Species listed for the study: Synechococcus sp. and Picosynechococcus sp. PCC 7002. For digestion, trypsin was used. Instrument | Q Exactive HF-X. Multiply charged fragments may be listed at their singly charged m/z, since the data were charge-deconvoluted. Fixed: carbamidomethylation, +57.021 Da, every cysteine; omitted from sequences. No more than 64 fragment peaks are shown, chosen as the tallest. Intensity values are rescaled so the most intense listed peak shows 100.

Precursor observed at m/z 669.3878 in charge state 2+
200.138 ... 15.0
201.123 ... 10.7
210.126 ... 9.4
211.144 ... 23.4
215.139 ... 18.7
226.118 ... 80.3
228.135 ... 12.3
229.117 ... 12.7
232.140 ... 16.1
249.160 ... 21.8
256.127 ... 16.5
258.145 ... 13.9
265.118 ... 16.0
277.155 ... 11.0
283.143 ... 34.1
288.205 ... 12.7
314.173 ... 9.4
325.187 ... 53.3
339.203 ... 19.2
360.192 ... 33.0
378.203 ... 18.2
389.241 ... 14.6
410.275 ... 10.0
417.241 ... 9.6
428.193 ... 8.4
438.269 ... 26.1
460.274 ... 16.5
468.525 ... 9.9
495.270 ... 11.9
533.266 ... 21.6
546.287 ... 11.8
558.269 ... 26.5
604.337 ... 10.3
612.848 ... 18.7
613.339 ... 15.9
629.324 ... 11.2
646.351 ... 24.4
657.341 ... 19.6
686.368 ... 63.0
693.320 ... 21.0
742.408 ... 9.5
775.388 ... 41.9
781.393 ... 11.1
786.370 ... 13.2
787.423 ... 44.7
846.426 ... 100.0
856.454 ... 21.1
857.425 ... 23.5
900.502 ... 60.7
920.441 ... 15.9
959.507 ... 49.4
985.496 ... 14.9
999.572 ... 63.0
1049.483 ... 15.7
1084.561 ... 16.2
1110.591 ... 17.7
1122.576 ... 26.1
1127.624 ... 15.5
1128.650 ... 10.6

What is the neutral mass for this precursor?
1336.761 Da, the result of (m/z minus 1.00728) times 2.

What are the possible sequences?
IPQVLTPEALEK (confidence 99%)

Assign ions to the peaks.
- y9, 999.57
- y6, 686.37
- y8, 900.50
- int PQV, 325.19
- y7, 787.42
- b4, 438.27
- b2, 211.14
- b3, 339.20
- y11(2+), 612.85
- y10-17, 1110.59
- y4, 460.27
- y10, 1127.62
- y3, 389.24
- y2-18, 258.15
- y11-17(2+), 604.34
- a4, 410.28
- int EAL, 314.17

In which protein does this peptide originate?
PKHD-type hydroxylase SYNPCC7002_A2658 (SYNPCC7002_A2658, B1XLW1, Picosynechococcus sp.), residues 5 to 16.

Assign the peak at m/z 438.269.
The peak at m/z 438.269 comes from b4, that is, the first 4 residues (IPQV), charge 1+.